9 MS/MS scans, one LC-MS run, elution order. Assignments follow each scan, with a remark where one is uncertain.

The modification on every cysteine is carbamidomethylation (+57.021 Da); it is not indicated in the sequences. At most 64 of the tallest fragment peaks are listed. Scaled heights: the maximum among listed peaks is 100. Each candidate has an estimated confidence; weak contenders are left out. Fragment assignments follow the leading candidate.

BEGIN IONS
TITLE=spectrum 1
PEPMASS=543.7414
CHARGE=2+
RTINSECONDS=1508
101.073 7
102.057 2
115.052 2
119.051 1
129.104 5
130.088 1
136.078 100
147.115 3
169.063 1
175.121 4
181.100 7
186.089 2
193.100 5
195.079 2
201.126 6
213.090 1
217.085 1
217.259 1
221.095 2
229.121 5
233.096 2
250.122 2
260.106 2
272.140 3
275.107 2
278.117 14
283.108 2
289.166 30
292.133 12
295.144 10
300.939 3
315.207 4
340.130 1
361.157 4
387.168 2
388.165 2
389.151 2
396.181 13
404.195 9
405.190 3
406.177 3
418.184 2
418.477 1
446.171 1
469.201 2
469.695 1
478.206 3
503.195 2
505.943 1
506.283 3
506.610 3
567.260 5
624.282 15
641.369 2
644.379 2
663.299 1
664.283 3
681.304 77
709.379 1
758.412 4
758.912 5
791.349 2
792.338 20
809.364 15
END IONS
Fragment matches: 175.12 y1 +R, 289.17 y2 +N, 404.20 y3 +N[Deamidated], 567.26 y4 +Y, 624.28 y5 +G, 681.30 y6 +G, 809.36 y7 +Q, 405.19 y7^2, 115.05 b2 +GG, 278.12 b3 +Y, 406.18 b4 +Q, 272.14 y2-NH3, 387.17 y3-NH3, 664.28 y6-NH3, 792.34 y7-NH3, 478.21 y8-NH3^2, 260.11 b3-H2O, 388.17 b4-H2O, 389.15 b4-NH3, 446.17 b5-NH3, 503.20 b6-NH3, 250.12 a3, 186.09 int(QG), 193.10 int(GY-CO), 221.10 int(GY), 292.13 int(YQ), 101.07 imm(Q), 136.08 imm(Y)
ID: GGYQGGYN[Deamidated]NR 0.98
Mods: deamidation on N8
Share of listed intensity explained: 76%
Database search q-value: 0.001
Observed mass: 1085.468 Da

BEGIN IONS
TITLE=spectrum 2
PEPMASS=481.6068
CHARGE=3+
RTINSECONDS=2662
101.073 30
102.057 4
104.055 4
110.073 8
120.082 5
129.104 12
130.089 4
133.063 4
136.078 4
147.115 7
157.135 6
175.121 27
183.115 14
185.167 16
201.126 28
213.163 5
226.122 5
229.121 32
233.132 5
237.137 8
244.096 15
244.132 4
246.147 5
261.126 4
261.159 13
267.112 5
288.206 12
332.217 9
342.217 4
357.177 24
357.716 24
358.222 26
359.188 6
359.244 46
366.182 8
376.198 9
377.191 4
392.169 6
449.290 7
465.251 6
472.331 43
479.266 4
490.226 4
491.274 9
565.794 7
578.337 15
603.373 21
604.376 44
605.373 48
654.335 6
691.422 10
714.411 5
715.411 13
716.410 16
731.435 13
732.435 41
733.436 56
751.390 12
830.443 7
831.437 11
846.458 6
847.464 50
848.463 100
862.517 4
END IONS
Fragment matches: 147.12 y1 +K, 261.16 y2 +N, 491.27 y4 +MV, 654.34 y5 +Y, 751.39 y6 +P, 376.20 y6^2, 565.79 y9^2 +HEL, 213.16 b2 +IV, 449.29 b4 +VH, 578.34 b5 +E, 691.42 b6 +L, 129.10 y1-H2O, 130.09 y1-NH3, 244.13 y2-NH3, 342.22 y3-H2O, 185.17 a2, 102.06 imm(E), 104.06 imm(M), 110.07 imm(H), 136.08 imm(Y)
ID: IVVHELPYMVNK picked at isotope +1 0.90
Mods: none
Share of listed intensity explained: 16%
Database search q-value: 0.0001
Observed mass: 1441.799 Da (M+1 peak)

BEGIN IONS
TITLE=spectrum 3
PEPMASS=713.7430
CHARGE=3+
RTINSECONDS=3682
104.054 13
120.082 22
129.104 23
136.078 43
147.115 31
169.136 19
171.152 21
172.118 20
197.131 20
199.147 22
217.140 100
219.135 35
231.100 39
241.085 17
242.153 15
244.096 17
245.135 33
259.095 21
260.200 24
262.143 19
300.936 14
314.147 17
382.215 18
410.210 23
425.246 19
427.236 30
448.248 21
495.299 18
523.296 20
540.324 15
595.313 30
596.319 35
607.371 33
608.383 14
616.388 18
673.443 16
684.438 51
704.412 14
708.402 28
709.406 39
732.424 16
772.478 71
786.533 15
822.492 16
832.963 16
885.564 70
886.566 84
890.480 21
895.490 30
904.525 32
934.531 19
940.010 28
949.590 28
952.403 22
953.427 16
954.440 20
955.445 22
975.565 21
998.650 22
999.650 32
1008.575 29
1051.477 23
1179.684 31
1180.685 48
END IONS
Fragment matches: 147.12 y1 +K, 260.20 y2 +L, 732.42 y6, 895.49 y7 +Y, 448.25 y7^2, 1008.58 y8 +L, 607.37 b5, 940.01 b16^2, 129.10 y1-H2O, 120.08 imm(F), 136.08 imm(Y)
ID: KFAFIPETPVLYEELTLK picked at isotope +1 0.80
Observed mass: 2138.207 Da (M+1 peak)

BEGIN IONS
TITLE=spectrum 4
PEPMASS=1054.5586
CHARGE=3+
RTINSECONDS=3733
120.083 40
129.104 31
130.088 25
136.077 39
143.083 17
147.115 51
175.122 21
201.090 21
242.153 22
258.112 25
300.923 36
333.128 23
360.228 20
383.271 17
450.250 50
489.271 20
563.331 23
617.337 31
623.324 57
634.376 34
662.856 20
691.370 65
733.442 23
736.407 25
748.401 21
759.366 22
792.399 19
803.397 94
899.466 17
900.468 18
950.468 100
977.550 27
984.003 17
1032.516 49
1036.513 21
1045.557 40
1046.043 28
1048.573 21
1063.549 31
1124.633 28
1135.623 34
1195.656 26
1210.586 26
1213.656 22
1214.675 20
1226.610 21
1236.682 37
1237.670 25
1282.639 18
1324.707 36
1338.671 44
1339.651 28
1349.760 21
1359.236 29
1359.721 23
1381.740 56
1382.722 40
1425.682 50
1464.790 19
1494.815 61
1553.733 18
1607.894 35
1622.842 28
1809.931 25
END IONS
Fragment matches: 147.12 y1 +K, 360.23 y3 +NV, 489.27 y4 +E, 617.34 y5 +Q, 803.40 y7 +GE, 950.47 y8 +F, 1063.55 y9 +I, 1210.59 y10 +M[Oxidation], 1425.68 y13 +SGA, 1553.73 y14 +Q, 383.27 b4, 977.55 b10, 1124.63 b11 +F, 1195.66 b12 +A, 1324.71 b13 +E, 662.86 b13^2, 1381.74 b14 +G, 691.37 b14^2, 1494.82 b15 +I, 1607.89 b16 +L, 130.09 y1-NH3, 1045.56 y9-H2O, 129.10 a2, 201.09 int(AE), 242.15 int(LQ), 258.11 int(EQ), 120.08 imm(F)
ID: VGIILASHGEFAEGILQSGAM[Oxidation]IFGEQENVK picked at isotope +1 0.99
Mods: oxidation on M21
Share of listed intensity explained: 50%
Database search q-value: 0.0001
Observed mass: 3160.654 Da (M+1 peak)

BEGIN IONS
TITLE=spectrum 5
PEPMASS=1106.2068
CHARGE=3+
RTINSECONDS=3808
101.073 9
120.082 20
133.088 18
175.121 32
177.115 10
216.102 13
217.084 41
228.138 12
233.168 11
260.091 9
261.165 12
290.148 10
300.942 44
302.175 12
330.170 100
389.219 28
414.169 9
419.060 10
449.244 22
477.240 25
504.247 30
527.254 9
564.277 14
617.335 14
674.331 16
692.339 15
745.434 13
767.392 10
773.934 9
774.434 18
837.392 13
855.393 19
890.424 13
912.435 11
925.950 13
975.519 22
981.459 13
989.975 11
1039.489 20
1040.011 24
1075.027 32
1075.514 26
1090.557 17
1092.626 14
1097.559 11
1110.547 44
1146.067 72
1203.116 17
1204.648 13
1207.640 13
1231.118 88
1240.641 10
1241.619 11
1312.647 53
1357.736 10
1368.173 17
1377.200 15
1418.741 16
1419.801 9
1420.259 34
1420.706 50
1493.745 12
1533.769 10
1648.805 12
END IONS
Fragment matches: 175.12 y1 +R, 290.15 y2 +D, 389.22 y3 +V, 504.25 y4 +D, 617.34 y5 +I, 745.43 y6 +K, 975.52 y8 +TE, 1090.56 y9 +D, 1418.74 y12 +SQL, 1533.77 y13 +D, 767.39 y13^2, 1648.81 y14 +D, 890.42 y15^2 +M, 925.95 y16^2 +A, 989.98 y17^2 +Q, 1039.49 y18^2 +V, 1075.03 y19^2 +A, 1110.55 y20^2 +A, 1146.07 y21^2 +A, 1231.12 y23^2 +GI, 1312.65 y24^2 +Y, 1493.75 y27^2 +FSQ, 217.08 b2 +TD, 330.17 b3 +L, 477.24 b4 +F, 564.28 b5 +S, 692.34 b6 +Q, 855.39 b7 +Y, 912.44 b8 +G, 981.46 y17-NH3^2, 1368.17 y25-NH3^2, 674.33 b6-H2O, 837.39 b7-H2O, 302.18 a3, 449.24 a4, 216.10 int(SQ), 228.14 int(VQ), 233.17 int(LF-CO), 261.17 int(LF), 101.07 imm(Q), 120.08 imm(F)
ID: TDLFSQYGIAAAVQAMDDSQLDTEKIDVDR picked at isotope +1 0.99
Mods: none
Share of listed intensity explained: 71%
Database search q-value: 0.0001
Observed mass: 3315.599 Da (M+1 peak)

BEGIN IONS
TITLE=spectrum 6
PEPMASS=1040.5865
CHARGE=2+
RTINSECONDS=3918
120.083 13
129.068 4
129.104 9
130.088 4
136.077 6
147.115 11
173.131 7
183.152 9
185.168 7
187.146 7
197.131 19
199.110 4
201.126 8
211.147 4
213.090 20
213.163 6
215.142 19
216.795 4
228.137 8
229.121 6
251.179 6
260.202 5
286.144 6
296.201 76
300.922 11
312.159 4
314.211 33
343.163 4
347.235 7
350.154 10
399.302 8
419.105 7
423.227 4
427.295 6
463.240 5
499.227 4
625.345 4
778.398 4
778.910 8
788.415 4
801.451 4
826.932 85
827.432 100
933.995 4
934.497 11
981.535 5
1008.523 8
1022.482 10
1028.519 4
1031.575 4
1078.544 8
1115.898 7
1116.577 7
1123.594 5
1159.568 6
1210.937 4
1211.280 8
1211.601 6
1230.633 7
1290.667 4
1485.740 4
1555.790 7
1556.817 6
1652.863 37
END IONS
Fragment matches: 147.12 y1 +K, 260.20 y2 +L, 347.24 y3 +S, 625.35 y5 +MF, 788.42 y6 +Y, 1116.58 y9 +QSL, 1230.63 y10 +N, 1555.79 y13 +PDI, 778.40 y13^2, 1652.86 y14 +P, 826.93 y14^2, 215.14 b2 +IT, 314.21 b3 +V, 427.30 b4 +L, 129.10 y1-H2O, 130.09 y1-NH3, 197.13 b2-H2O, 296.20 b3-H2O, 187.15 a2, 399.30 a4, 1031.58 precursor-NH3^2, 173.13 int(TV-CO), 183.15 int(LP-CO), 185.17 int(VL-CO), 201.13 int(TV), 211.15 int(LP), 213.09 int(PD), 213.16 int(VL), 228.14 int(IN), 229.12 int(DI), 343.16 int(DIN), 423.23 int(LPPD), 120.08 imm(F), 136.08 imm(Y), 827.43 y14^2 iso1
ID: ITVLPPDINQSLYMFSLK picked at isotope +1 0.99
Mods: none
Share of listed intensity explained: 76%
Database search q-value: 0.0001
Observed mass: 2079.158 Da (M+1 peak)

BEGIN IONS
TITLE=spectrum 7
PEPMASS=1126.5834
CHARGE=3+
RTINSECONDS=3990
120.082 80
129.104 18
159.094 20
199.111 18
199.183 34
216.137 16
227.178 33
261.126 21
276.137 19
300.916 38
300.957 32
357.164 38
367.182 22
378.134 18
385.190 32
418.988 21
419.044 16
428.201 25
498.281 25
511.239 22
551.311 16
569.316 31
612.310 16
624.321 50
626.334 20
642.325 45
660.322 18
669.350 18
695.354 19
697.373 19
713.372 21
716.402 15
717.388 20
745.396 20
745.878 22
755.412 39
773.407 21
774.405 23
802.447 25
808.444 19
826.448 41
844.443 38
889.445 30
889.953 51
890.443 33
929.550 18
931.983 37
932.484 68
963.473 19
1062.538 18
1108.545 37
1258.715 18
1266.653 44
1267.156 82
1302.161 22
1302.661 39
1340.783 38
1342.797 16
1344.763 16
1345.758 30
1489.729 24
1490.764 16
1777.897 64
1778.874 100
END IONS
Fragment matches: 551.31 y4, 1108.55 y9, 1777.90 y15, 889.45 y15^2, 1266.65 y22^2, 1302.16 y23^2 +A, 276.14 b3 +GAF, 660.32 b6 +PTW, 773.41 b7 +L, 844.44 b8 +A, 129.10 y1-H2O, 826.45 b8-H2O, 120.08 imm(F), 159.09 imm(W), 774.41 b7 iso1, 889.95 y15^2 iso1, 1267.16 y22^2 iso1, 1302.66 y23^2 iso1
ID: GAFPTWLAPMQATIIPVNMDLHADYAYQLK picked at isotope +2 0.55
Observed mass: 3376.728 Da (M+2 peak)

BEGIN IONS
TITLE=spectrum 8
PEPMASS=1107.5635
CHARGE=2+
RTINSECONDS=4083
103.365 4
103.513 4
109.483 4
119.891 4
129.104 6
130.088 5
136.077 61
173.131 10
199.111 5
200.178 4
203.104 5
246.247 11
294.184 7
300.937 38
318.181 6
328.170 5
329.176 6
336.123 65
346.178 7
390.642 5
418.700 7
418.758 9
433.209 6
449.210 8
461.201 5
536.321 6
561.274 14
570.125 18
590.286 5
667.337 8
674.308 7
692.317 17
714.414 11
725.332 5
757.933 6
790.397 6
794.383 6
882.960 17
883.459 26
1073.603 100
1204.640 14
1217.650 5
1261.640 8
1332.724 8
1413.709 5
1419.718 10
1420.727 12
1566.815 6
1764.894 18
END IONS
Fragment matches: 294.18 y2 +FK, 536.32 y4 +EI, 1073.60 y9, 1204.64 y10 +M, 1332.72 y11 +Q, 1419.72 y12 +S, 1566.82 y13 +F, 1764.89 y15 +PT, 882.96 y15^2, 336.12 b3 +DGY, 449.21 b4 +I, 794.38 b7 +PTF, 129.10 y1-H2O, 130.09 y1-NH3, 199.11 int(PT), 328.17 int(PTF-H2O), 346.18 int(PTF), 561.27 int(PTFSQ), 667.34 int(PPTLEE), 692.32 int(PTFSQM), 136.08 imm(Y), 883.46 y15^2 iso1, 1420.73 y12 iso1
ID: DGYIPTFSQMPPTLEEIFK picked at isotope +1 0.90
Mods: none
Share of listed intensity explained: 68%
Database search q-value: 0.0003
Observed mass: 2213.112 Da (M+1 peak)

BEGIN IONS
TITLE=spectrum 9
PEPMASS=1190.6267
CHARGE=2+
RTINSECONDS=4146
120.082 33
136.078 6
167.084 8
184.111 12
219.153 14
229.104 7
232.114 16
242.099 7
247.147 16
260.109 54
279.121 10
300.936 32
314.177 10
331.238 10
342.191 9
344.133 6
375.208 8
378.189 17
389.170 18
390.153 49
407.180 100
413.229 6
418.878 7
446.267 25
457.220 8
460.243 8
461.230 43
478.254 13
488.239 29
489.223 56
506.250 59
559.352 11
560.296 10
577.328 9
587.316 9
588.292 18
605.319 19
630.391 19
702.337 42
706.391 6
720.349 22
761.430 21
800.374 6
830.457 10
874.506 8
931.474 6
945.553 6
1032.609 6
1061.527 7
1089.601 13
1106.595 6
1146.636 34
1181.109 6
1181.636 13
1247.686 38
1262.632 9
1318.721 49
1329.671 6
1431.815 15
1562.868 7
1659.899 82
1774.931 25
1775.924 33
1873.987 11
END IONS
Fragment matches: 331.24 y3 +ALK, 446.27 y4 +D, 559.35 y5 +I, 630.39 y6 +A, 761.43 y7 +M, 874.51 y8 +I, 945.55 y9 +A, 1089.60 y11 +GS, 1146.64 y12 +G, 1247.69 y13 +T, 1318.72 y14 +A, 1431.82 y15 +L, 1562.87 y16 +M, 1659.90 y17 +P, 830.46 y17^2, 1774.93 y18 +D, 1873.99 y19 +V, 260.11 b2 +QM, 407.18 b3 +F, 506.25 b4 +V, 605.32 b5 +V, 720.35 b6 +D, 1061.53 b9 +PML, 242.10 b2-H2O, 389.17 b3-H2O, 390.15 b3-NH3, 488.24 b4-H2O, 489.22 b4-NH3, 587.32 b5-H2O, 588.29 b5-NH3, 702.34 b6-H2O, 800.37 b7-NH3, 232.11 a2, 478.25 a4, 1181.11 precursor-H2O^2, 219.15 int(FV-CO), 229.10 int(PM), 247.15 int(FV), 279.12 int(MF), 314.18 int(VVD), 342.19 int(PML), 344.13 int(DPM), 378.19 int(MFV), 413.23 int(PMLA), 457.22 int(DPML), 120.08 imm(F), 1775.92 y18 iso1
ID: QMFVVDPMLATGGSAIMAIDALK picked at isotope +1 0.99
Mods: none
Share of listed intensity explained: 85%
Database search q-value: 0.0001
Observed mass: 2379.239 Da (M+1 peak)

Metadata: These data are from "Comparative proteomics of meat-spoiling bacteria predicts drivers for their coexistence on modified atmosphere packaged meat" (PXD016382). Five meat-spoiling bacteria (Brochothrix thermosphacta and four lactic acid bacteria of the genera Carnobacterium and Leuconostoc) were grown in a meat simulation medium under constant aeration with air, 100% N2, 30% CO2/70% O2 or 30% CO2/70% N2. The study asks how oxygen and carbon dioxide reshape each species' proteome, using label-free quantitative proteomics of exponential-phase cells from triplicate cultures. Sample details: material: bacterial cells; medium: meat simulation medium; time: exponential growth phase. The digestion used trypsin. Run on Q Exactive HF-X, fragmented with HCD.